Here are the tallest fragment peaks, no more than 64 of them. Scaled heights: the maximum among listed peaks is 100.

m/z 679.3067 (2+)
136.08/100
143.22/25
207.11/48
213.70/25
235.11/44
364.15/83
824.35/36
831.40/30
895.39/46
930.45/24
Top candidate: YAEVASAM[Oxidation]DAASR
P(correct): 0.90
Mass error: +0.6 ppm; Bond coverage: 4 of 12; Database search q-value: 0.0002
Assignments:
136.08,Imm-Y
207.11,a2
235.11,b2
364.15,b3
824.35,y8
831.40,y9-CH4SO
895.39,y9

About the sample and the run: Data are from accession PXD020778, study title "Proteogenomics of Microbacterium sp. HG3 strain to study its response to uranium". Material from Microbacterium sp. was analysed. Digested with trypsin. The spectra were recorded on Q Exactive HF.